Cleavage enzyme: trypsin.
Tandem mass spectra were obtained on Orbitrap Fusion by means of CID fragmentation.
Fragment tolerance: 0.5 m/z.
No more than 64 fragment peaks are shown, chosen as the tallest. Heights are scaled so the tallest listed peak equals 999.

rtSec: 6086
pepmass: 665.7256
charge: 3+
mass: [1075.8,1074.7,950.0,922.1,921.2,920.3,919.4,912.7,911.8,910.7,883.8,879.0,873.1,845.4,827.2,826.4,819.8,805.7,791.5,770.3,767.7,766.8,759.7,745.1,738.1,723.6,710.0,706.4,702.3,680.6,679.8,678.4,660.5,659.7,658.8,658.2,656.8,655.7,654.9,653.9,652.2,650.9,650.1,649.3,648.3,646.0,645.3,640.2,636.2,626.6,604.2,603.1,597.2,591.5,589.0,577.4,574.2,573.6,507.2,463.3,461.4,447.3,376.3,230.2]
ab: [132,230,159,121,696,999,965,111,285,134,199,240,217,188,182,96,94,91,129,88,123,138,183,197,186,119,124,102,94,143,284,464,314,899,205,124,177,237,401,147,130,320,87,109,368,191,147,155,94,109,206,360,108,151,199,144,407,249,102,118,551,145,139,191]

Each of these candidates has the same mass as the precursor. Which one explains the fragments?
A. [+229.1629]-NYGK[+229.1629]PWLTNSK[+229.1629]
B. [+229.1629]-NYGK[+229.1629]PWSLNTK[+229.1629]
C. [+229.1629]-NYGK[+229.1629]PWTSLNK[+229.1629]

Answer: A
b and y ions that find a matching peak: 15 for A, 12 for B and 9 for C.

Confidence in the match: very strong, 99%
Fragment annotation:
- 376.3: y1
- 461.4: b4^2+
- 463.3: y2
- 507.2: b2
- 577.4: y3
- 603.1: b6^2+
- 678.4: y4
- 710.0: b8^2+
- 745.1: y9^2+
- 791.5: y5
- 826.4: y10^2+
- 1074.7: y7
- 1075.8: y7 isotope